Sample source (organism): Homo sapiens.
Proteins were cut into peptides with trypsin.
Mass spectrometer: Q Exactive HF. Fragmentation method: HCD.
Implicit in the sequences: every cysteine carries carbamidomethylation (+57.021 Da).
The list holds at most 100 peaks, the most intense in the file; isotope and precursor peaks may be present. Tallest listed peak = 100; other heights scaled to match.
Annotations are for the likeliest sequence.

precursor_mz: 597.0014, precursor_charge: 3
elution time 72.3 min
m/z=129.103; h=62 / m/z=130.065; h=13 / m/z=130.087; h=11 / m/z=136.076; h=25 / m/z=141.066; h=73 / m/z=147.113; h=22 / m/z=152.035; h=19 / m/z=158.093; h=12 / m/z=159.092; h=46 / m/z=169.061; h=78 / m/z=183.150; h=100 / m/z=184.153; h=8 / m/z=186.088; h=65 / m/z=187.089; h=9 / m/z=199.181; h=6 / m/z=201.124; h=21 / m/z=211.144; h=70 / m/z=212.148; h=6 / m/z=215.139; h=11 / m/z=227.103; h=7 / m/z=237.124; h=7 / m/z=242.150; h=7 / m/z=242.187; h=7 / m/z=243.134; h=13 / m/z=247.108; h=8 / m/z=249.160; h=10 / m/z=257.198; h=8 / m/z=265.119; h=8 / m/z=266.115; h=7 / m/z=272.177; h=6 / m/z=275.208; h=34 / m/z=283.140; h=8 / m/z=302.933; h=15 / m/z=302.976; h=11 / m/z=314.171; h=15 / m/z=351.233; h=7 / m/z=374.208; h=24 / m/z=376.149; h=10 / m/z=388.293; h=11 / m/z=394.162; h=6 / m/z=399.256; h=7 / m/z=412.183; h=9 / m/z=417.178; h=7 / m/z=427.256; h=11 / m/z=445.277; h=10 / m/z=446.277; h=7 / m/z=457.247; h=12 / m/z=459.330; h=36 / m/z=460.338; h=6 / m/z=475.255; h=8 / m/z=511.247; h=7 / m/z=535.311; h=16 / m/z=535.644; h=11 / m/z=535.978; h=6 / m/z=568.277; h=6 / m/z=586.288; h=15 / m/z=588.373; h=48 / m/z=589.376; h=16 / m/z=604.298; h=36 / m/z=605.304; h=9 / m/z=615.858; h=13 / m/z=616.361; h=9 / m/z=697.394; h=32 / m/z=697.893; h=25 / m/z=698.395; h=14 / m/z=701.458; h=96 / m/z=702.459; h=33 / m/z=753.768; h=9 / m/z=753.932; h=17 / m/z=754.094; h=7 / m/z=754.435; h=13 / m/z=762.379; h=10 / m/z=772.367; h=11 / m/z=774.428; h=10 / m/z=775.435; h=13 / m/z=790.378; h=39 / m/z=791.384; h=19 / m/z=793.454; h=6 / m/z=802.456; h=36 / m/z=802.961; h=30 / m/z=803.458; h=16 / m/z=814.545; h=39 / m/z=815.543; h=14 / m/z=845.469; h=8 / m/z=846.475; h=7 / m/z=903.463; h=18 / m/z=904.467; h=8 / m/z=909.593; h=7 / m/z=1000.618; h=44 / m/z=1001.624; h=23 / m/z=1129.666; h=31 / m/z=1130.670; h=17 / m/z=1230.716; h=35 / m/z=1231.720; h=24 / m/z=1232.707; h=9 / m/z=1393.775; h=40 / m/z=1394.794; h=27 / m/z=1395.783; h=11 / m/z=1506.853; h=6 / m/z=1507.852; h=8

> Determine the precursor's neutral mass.
1787.982 Da, where the mass equals 3 times (m/z − 1.00728).

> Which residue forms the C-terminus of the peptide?
Lysine, symbol K.

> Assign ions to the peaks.
internal PL-CO = 183.150, y6+ = 701.458, b2-NH3+ = 169.061, internal PL = 211.144, b2+ = 186.088, y1-H2O+ = 129.103, y5+ = 588.373, W immonium = 159.092, y8+ = 1000.618, y11+ = 1393.775, internal PLYTEW = 790.378, y7+ = 814.545, internal PLYTE = 604.298, y13++ = 802.456, y4+ = 459.330, y10+ = 1230.716, y2+ = 275.208, y6+ 13C = 702.459, y11++ = 697.394, y9+ = 1129.666, y13++ 13C = 802.961, y11++ 13C = 697.893, Y immonium = 136.076, internal PLY = 374.208, y10+ 13C = 1231.720, y8+ 13C = 1001.624, y1+ = 147.113, internal PLYTEW 13C = 791.384, y12++ = 753.932, y9+ 13C = 1130.670, y13+++ = 535.311, y5+ 13C = 589.376, y13++ 13C2 = 803.458, internal LEA = 314.171, y11++ 13C2 = 698.395, y7+ 13C = 815.543, y12++ 13C = 754.435, y10++ = 615.858, internal LE = 243.134, a2+ = 158.093, y13+++ 13C = 535.644, internal LE-CO = 215.139, y3+ = 388.293, y1-NH3+ = 130.087, internal ILEA = 427.256, internal YTE-H2O = 376.149, y10++ 13C = 616.361, internal PLYTE 13C = 605.304, b2+ 13C = 187.089, internal PL-CO 13C = 184.153, internal YT = 265.119, internal YT-H2O = 247.108, b3+ = 283.140, y2-H2O+ = 257.198, y12+ 13C = 1507.852, internal PLYT = 475.255, y6++ = 351.233, internal IK = 242.187, y7-NH3++ = 399.256, b3-NH3+ = 266.115, internal YT-CO = 237.124, internal TEW = 417.178, internal PL 13C = 212.148, y12+ = 1506.853, y13+++ 13C2 = 535.978, y13-H2O++ = 793.454, internal YTE = 394.162

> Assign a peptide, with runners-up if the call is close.
- ANPLYTEWILEAIKK, almost certain, 99%